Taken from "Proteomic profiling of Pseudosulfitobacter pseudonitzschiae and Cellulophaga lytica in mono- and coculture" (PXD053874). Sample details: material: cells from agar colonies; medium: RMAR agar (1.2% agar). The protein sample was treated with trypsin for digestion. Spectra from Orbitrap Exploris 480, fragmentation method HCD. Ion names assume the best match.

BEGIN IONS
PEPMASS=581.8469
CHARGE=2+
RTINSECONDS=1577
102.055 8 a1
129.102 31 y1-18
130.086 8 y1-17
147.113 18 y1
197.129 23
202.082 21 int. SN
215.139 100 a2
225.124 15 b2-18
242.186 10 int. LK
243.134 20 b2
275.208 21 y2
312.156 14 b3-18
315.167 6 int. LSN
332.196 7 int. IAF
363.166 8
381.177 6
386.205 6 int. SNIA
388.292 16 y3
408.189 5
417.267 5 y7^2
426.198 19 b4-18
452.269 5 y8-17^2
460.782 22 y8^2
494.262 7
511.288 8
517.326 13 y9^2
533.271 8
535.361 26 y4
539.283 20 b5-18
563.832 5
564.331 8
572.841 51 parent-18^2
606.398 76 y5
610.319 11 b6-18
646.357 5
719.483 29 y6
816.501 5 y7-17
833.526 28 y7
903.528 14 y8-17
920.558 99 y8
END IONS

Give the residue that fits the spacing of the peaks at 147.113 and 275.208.
The distance between the peaks is 128.095, which fits the residue mass of lysine (K), 128.095.

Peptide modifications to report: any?
Modifications to report: none.

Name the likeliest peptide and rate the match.
ELSNIAFLKK
Reliability: confident, 99%
Other possibilities: none in contention